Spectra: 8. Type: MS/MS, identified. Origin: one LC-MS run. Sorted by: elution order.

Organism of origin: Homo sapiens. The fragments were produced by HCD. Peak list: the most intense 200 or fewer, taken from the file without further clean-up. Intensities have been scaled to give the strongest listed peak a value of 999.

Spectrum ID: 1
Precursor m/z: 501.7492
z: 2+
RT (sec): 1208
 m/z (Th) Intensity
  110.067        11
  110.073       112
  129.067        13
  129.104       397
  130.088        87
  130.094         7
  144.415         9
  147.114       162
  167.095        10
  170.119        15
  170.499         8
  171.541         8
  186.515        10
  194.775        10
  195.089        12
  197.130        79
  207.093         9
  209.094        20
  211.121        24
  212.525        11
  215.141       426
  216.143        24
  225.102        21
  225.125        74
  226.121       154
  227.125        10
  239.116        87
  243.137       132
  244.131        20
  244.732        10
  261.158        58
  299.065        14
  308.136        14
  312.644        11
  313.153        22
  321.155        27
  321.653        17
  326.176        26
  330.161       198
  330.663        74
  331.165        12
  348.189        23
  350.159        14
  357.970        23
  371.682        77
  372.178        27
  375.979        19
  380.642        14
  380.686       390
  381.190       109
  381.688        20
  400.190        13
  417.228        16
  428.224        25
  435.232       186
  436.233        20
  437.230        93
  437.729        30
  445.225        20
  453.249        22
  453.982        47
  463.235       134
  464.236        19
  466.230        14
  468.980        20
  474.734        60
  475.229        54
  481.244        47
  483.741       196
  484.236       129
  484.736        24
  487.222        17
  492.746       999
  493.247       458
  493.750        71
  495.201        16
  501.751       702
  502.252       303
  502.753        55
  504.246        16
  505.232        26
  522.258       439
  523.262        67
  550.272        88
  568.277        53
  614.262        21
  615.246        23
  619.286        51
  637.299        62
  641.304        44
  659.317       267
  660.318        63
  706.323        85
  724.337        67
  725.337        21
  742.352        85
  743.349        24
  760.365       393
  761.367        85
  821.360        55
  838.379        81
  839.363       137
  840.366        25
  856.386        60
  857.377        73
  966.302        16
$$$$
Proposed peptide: ELTHSSSNK
Confidence: 0.99
Modified residues: none
Formula: C40H67N13O17
Monoisotopic mass: 1001.4778 Da
Labelled peaks:
- 110.073: H immonium
- 129.104: y1-H2O
- 130.088: y1-NH3
- 147.114: y1
- 211.121: int. TH-CO
- 215.141: a2
- 216.143: a2+i
- 225.102: int. HS
- 225.125: b2-H2O
- 239.116: int. TH
- 243.137: b2
- 244.131: y2-NH3
- 261.158: y2
- 321.155: y6-H2O²⁺
- 321.653: y6-NH3²⁺
- 326.176: b3-H2O
- 330.161: y6²⁺
- 330.663: y6²⁺+i
- 331.165: y6²⁺+2i
- 348.189: y3
- 371.682: y7-H2O²⁺
- 380.686: y7²⁺
- 381.190: y7²⁺+i
- 381.688: y7²⁺+2i
- 428.224: y8-H2O²⁺
- 437.230: y8²⁺
- 437.729: y8²⁺+i
- 453.249: a4
- 463.235: b4-H2O
- 464.236: b4-H2O+i
- 481.244: b4
- 492.746: parent-H2O²⁺
- 493.247: parent-H2O²⁺+i
- 493.750: parent-H2O²⁺+2i
- 501.751: parent²⁺
- 502.252: parent²⁺+i
- 502.753: parent²⁺+2i
- 504.246: y5-H2O
- 505.232: y5-NH3
- 522.258: y5
- 523.262: y5+i
- 550.272: b5-H2O
- 568.277: b5
- 637.299: b6-H2O
- 641.304: y6-H2O
- 659.317: y6
- 660.318: y6+i
- 724.337: b7-H2O
- 725.337: b7-H2O+i
- 742.352: y7-H2O
- 743.349: y7-H2O+i
- 760.365: y7
- 761.367: y7+i
- 838.379: b8-H2O
- 839.363: b8-NH3
- 840.366: b8-NH3+i
- 856.386: b8

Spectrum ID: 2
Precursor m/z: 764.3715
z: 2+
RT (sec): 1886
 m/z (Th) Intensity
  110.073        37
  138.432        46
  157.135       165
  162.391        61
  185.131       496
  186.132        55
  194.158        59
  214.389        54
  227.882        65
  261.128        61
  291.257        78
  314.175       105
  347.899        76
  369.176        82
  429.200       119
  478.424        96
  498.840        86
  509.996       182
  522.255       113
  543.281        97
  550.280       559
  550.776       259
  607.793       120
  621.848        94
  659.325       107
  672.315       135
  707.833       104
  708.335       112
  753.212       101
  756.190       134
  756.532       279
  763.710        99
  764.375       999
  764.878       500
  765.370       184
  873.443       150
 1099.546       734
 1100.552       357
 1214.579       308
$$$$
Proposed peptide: IAEDPELTHSSSNK
Confidence: 0.90
Modified residues: none
Formula: C63H102N18O26
Monoisotopic mass: 1526.7213 Da
Labelled peaks:
- 110.073: H immonium
- 157.135: a2
- 185.131: b2
- 186.132: b2+i
- 314.175: b3
- 429.200: b4
- 522.255: y5
- 550.280: y10²⁺
- 550.776: y10²⁺+i
- 607.793: y11²⁺
- 659.325: y6
- 672.315: y12²⁺
- 707.833: y13²⁺
- 708.335: y13²⁺+i
- 764.375: parent²⁺
- 764.878: parent²⁺+i
- 873.443: y8
- 1099.546: y10
- 1100.552: y10+i
- 1214.579: y11

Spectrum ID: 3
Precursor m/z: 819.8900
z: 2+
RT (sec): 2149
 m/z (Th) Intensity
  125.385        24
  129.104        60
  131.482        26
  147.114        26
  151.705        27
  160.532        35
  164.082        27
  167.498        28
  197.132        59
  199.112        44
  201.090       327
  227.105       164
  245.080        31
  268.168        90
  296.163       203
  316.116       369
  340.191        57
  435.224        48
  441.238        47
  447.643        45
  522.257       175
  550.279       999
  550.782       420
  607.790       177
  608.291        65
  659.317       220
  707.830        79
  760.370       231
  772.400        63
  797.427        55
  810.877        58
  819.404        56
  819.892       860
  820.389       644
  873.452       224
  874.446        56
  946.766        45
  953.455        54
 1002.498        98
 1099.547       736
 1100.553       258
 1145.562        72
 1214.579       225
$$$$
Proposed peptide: (pyro)-QIAEDPELTHSSSNK
Confidence: 0.99
Modified residues: cyclisation to pyroglutamate on the N-terminus
Formula: C68H107N19O28
Monoisotopic mass: 1637.7533 Da
Labelled peaks:
- 129.104: y1-H2O
- 147.114: y1
- 197.132: a2
- 199.112: int. PE-CO
- 201.090: int. AE
- 227.105: int. PE
- 245.080: int. ED
- 268.168: a3
- 296.163: b3
- 316.116: int. AED
- 340.191: int. PEL
- 435.224: y4
- 441.238: int. PELT
- 522.257: y5
- 550.279: y10²⁺
- 550.782: y10²⁺+i
- 607.790: y11²⁺
- 608.291: y11²⁺+i
- 659.317: y6
- 707.830: y13²⁺
- 760.370: y7
- 819.892: parent²⁺
- 820.389: parent²⁺+i
- 873.452: y8
- 1002.498: y9
- 1099.547: y10
- 1100.553: y10+i
- 1214.579: y11

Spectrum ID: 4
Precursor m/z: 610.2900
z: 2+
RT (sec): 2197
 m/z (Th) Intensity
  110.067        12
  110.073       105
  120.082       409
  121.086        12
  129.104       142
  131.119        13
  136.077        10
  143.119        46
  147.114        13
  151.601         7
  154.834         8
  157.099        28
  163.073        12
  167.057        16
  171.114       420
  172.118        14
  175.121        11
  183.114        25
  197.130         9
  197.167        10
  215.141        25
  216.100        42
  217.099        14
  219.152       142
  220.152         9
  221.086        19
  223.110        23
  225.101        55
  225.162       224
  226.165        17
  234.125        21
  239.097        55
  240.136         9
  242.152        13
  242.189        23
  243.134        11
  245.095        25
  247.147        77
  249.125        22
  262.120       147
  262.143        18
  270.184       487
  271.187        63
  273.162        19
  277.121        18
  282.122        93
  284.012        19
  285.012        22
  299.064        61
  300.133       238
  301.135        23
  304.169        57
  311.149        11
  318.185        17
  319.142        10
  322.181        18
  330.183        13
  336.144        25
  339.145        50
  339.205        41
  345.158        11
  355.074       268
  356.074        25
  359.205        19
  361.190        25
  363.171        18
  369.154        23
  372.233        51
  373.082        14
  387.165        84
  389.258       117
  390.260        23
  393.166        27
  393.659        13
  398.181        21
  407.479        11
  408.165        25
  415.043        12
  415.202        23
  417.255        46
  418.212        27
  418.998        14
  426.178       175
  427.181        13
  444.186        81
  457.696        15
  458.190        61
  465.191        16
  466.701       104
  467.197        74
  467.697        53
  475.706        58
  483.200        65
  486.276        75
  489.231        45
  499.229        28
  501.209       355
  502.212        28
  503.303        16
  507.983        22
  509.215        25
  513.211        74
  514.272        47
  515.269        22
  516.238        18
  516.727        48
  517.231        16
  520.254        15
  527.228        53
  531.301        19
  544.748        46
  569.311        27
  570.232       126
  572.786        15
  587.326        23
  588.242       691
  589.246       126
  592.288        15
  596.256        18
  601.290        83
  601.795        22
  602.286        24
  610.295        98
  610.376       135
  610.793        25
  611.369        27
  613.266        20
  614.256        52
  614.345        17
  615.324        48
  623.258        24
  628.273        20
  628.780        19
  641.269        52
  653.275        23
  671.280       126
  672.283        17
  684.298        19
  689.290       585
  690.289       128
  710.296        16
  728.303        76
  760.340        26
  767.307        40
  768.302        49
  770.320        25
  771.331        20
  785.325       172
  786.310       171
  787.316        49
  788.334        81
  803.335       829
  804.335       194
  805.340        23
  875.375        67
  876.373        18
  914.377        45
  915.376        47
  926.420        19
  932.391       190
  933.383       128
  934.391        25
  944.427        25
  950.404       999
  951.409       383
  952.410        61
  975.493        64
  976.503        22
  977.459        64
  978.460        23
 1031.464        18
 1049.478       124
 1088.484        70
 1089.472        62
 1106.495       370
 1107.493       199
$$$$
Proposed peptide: IGVFNTSGGSHSG
Confidence: 0.99
Modified residues: none
Formula: C51H78N16O19
Monoisotopic mass: 1218.5629 Da
Labelled peaks:
- 110.073: H immonium
- 120.082: F immonium
- 121.086: F immonium+i
- 129.104: int. GV-CO
- 143.119: a2
- 157.099: int. GV
- 163.073: y2
- 171.114: b2
- 172.118: b2+i
- 216.100: int. NT
- 219.152: int. VF-CO
- 225.101: int. SH
- 234.125: int. FN-CO
- 242.189: a3
- 247.147: int. VF
- 262.120: int. FN
- 270.184: b3
- 271.187: b3+i
- 282.122: y3-H2O
- 300.133: y3
- 301.135: y3+i
- 304.169: int. GVF
- 336.144: y8-H2O²⁺
- 339.145: int. GGSH
- 345.158: int. FNT-H2O
- 361.190: int. VFN
- 363.171: int. FNT
- 369.154: y4-H2O
- 387.165: y4
- 389.258: a4
- 390.260: a4+i
- 393.166: y9-H2O²⁺
- 393.659: y9-NH3²⁺
- 417.255: b4
- 418.212: int. GVFN
- 426.178: y5-H2O
- 427.181: y5-H2O+i
- 444.186: y5
- 466.701: y10-H2O²⁺
- 467.197: y10-NH3²⁺
- 467.697: y10-NH3²⁺+i
- 475.706: y10²⁺
- 483.200: y6-H2O
- 501.209: y6
- 502.212: y6+i
- 503.303: a5
- 514.272: b5-NH3
- 516.238: y11-H2O²⁺
- 516.727: y11-NH3²⁺
- 517.231: y11-NH3²⁺+i
- 520.254: b11-H2O²⁺
- 531.301: b5
- 544.748: y12-H2O²⁺
- 570.232: y7-H2O
- 588.242: y7
- 589.246: y7+i
- 601.290: parent-H2O²⁺
- 601.795: parent-H2O²⁺+i
- 610.295: parent²⁺
- 610.793: parent²⁺+i
- 615.324: b6-NH3
- 671.280: y8-H2O
- 672.283: y8-H2O+i
- 689.290: y8
- 690.289: y8+i
- 785.325: y9-H2O
- 786.310: y9-NH3
- 787.316: y9-NH3+i
- 803.335: y9
- 804.335: y9+i
- 805.340: y9+2i
- 932.391: y10-H2O
- 933.383: y10-NH3
- 934.391: y10-NH3+i
- 950.404: y10
- 951.409: y10+i
- 952.410: y10+2i
- 1031.464: y11-H2O
- 1049.478: y11
- 1088.484: y12-H2O
- 1089.472: y12-NH3
- 1106.495: y12
- 1107.493: y12+i

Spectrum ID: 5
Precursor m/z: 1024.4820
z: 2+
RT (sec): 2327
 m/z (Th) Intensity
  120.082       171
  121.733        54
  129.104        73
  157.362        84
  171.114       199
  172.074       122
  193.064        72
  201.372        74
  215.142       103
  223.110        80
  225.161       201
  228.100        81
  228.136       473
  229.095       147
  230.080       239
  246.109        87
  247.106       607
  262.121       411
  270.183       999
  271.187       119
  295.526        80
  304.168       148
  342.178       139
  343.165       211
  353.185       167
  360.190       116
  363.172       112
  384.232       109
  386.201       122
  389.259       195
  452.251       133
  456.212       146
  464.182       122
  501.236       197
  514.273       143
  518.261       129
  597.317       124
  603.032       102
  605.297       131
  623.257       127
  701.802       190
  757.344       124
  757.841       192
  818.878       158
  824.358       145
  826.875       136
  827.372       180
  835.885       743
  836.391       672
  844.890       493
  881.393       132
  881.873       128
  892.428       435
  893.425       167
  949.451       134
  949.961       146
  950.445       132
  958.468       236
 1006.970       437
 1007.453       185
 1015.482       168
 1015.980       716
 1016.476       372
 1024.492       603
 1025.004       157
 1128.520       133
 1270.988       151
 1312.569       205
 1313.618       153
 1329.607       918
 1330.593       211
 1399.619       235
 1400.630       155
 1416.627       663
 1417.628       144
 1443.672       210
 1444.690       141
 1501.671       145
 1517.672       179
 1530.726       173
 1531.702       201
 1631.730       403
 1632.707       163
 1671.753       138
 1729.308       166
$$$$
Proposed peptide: IGVFNTSGGSHSGQNSGTLNGG
Confidence: 0.99
Modified residues: none
Formula: C83H130N28O33
Monoisotopic mass: 2046.9355 Da
Labelled peaks:
- 120.082: F immonium
- 171.114: b2
- 172.074: int. NG
- 215.142: int. TL
- 228.100: int. TSG-H2O
- 228.136: int. LN
- 229.095: y3-H2O
- 230.080: y3-NH3
- 246.109: int. TSG
- 247.106: y3
- 262.121: int. FN
- 270.183: b3
- 271.187: b3+i
- 304.168: int. GVF
- 342.178: y4-H2O
- 343.165: y4-NH3
- 360.190: y4
- 363.172: int. FNT
- 501.236: y6-NH3
- 514.273: b5-NH3
- 518.261: y6
- 605.297: y7
- 757.344: b16-NH3²⁺
- 757.841: b16-NH3²⁺+i
- 835.885: b18-H2O²⁺
- 836.391: b18-H2O²⁺+i
- 844.890: b18²⁺
- 892.428: b19-H2O²⁺
- 949.451: b20-H2O²⁺
- 949.961: b20-H2O²⁺+i
- 1015.482: parent-H2O²⁺
- 1015.980: parent-NH3²⁺
- 1016.476: parent-NH3²⁺+i
- 1128.520: y12
- 1312.569: y15-NH3
- 1416.627: y16
- 1417.628: y16+i
- 1443.672: b15
- 1517.672: y17
- 1631.730: y18
- 1671.753: b18-NH3

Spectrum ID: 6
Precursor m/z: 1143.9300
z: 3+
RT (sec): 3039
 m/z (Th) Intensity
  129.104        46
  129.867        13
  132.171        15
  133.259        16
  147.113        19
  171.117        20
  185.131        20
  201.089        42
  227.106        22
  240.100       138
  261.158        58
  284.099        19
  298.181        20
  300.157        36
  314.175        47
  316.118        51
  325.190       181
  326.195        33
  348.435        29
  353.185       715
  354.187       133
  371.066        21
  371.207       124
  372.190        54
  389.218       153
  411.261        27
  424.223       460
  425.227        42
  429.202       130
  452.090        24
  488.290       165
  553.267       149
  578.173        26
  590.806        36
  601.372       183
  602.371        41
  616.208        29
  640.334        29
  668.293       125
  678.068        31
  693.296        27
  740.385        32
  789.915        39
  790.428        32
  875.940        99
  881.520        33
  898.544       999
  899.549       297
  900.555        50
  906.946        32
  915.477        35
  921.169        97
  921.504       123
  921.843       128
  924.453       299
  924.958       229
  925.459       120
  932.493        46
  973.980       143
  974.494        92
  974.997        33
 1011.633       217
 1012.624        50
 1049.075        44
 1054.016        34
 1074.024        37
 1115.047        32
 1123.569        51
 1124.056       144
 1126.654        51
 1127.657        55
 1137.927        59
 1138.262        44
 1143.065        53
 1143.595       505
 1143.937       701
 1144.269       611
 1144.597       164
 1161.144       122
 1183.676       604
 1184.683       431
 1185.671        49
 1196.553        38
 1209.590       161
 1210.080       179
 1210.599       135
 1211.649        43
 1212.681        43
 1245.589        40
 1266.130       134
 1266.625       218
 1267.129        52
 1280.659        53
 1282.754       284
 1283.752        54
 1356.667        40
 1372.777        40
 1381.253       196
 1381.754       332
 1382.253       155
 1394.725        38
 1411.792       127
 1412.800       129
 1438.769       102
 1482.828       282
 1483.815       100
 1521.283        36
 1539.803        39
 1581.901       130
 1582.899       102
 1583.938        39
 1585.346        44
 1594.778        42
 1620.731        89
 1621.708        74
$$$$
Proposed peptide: (ac)-DRESFEAVSSWREKVVAEVGDIPTVLVQNK
Confidence: 0.90
Modified residues: acetylation on the N-terminus
Formula: C151H241N41O50
Monoisotopic mass: 3428.7576 Da
Labelled peaks:
- 129.104: y1-H2O
- 147.113: y1
- 201.089: int. EA
- 261.158: y2
- 298.181: int. PTV
- 300.157: int. EAV
- 371.207: y3-H2O
- 372.190: y3-NH3
- 389.218: y3
- 411.261: int. IPTV
- 488.290: y4
- 601.372: y5
- 602.371: y5+i
- 881.520: y8-NH3
- 898.544: y8
- 899.549: y8+i
- 900.555: y8+2i
- 1011.633: y9
- 1115.047: b19-H2O²⁺
- 1124.056: b19²⁺
- 1126.654: y10
- 1127.657: y10+i
- 1137.927: parent-H2O³⁺
- 1138.262: parent-H2O³⁺+i
- 1143.937: parent³⁺
- 1144.269: parent³⁺+i
- 1144.597: parent³⁺+2i
- 1183.676: y11
- 1184.683: y11+i
- 1282.754: y12
- 1283.752: y12+i
- 1356.667: b24-H2O²⁺
- 1411.792: y13
- 1412.800: y13+i
- 1482.828: y14
- 1521.283: b27²⁺
- 1581.901: y15
- 1582.899: y15+i
- 1585.346: b28²⁺

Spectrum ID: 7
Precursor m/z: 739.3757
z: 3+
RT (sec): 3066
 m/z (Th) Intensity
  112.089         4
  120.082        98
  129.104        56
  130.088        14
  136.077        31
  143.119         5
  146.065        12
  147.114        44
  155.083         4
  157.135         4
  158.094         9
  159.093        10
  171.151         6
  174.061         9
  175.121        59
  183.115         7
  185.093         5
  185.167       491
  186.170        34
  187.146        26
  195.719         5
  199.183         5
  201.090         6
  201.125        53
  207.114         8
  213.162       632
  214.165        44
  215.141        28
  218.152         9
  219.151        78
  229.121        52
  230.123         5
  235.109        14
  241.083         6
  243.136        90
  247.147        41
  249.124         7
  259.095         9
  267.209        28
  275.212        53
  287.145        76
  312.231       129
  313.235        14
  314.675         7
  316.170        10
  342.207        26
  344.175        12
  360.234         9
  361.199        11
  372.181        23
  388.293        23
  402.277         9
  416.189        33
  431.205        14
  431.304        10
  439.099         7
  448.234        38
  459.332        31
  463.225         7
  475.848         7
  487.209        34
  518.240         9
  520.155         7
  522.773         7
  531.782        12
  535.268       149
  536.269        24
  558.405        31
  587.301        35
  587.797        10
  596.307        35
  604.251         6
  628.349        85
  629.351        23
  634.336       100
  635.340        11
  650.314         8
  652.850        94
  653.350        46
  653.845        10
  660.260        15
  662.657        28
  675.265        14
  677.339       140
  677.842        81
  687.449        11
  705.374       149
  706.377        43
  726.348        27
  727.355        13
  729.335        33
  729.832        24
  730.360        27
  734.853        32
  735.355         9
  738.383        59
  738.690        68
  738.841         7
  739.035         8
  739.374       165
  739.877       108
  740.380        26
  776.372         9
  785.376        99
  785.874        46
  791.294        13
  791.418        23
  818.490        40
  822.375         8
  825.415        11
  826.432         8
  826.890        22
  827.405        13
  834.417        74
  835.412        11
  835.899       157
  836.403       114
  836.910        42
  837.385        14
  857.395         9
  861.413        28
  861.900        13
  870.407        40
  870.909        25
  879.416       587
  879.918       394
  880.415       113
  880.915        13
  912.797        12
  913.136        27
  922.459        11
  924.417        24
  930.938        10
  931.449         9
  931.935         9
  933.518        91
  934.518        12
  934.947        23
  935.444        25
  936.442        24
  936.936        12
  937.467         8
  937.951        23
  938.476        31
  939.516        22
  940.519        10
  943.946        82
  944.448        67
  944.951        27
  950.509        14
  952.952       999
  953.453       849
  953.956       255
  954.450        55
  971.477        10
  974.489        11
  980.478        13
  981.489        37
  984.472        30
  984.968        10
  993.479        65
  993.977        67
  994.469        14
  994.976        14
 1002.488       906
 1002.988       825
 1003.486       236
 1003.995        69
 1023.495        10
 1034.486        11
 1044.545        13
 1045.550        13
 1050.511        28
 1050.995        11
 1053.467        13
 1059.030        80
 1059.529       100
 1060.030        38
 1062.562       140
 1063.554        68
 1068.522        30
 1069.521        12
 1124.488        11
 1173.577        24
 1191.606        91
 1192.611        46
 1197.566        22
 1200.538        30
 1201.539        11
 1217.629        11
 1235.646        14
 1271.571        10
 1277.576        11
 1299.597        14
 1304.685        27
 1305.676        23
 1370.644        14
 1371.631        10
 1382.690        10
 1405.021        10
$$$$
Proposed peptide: VLVFSTTDRESFEAVSSWR
Confidence: 0.99
Modified residues: none
Formula: C99H150N26O32
Monoisotopic mass: 2215.0909 Da
Labelled peaks:
- 112.089: R-NH3 immonium
- 120.082: F immonium
- 158.094: y1-NH3
- 159.093: W immonium
- 175.121: y1
- 185.167: a2
- 186.170: a2+i
- 201.090: int. EA
- 207.114: int. FS-CO
- 213.162: b2
- 214.165: b2+i
- 219.151: int. VF-CO
- 235.109: int. FS
- 247.147: int. VF
- 312.231: b3
- 313.235: b3+i
- 344.175: y2-NH3
- 360.234: int. LVF
- 361.199: y2
- 431.205: y3-NH3
- 448.234: y3
- 518.240: y4-NH3
- 535.268: y4
- 536.269: y4+i
- 634.336: y5
- 635.340: y5+i
- 677.339: y11²⁺
- 677.842: y11²⁺+i
- 705.374: y6
- 706.377: y6+i
- 734.853: y12²⁺
- 735.355: y12²⁺+i
- 739.374: parent³⁺
- 776.372: y13-H2O²⁺
- 785.376: y13²⁺
- 785.874: y13²⁺+i
- 826.890: y14-H2O²⁺
- 834.417: y7
- 835.899: y14²⁺
- 836.403: y14²⁺+i
- 836.910: y14²⁺+2i
- 870.407: y15-H2O²⁺
- 870.909: y15-H2O²⁺+i
- 879.416: y15²⁺
- 879.918: y15²⁺+i
- 880.415: y15²⁺+2i
- 880.915: y15²⁺+3i
- 943.946: y16-H2O²⁺
- 944.448: y16-H2O²⁺+i
- 944.951: y16-H2O²⁺+2i
- 952.952: y16²⁺
- 953.453: y16²⁺+i
- 953.956: y16²⁺+2i
- 954.450: y16²⁺+3i
- 981.489: y8
- 993.479: y17-H2O²⁺
- 993.977: y17-H2O²⁺+i
- 1002.488: y17²⁺
- 1002.988: y17²⁺+i
- 1003.486: y17²⁺+2i
- 1003.995: y17²⁺+3i
- 1050.511: y9-H2O
- 1059.030: y18²⁺
- 1059.529: y18²⁺+i
- 1060.030: y18²⁺+2i
- 1068.522: y9
- 1069.521: y9+i
- 1197.566: y10
- 1217.629: b11-H2O
- 1235.646: b11

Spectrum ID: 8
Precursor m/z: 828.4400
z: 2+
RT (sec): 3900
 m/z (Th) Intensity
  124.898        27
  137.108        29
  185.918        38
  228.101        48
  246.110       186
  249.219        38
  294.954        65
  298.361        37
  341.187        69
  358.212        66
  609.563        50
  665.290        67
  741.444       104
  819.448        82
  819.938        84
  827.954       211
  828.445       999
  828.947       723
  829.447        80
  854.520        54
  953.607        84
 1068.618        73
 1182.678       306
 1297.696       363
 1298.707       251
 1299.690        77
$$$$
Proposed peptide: SGTLN(deam)GGDVINLRPNK
Confidence: 0.99
Modified residues: deamidation on N5
Formula: C69H118N22O25
Monoisotopic mass: 1654.8638 Da
Labelled peaks:
- 228.101: b3-H2O
- 246.110: b3
- 341.187: b4-H2O
- 358.212: y3
- 741.444: y6
- 819.448: parent-H2O²⁺
- 819.938: parent-NH3²⁺
- 828.445: parent²⁺
- 828.947: parent²⁺+i
- 829.447: parent²⁺+2i
- 854.520: y7
- 953.607: y8
- 1068.618: y9
- 1182.678: y11
- 1297.696: y12
- 1298.707: y12+i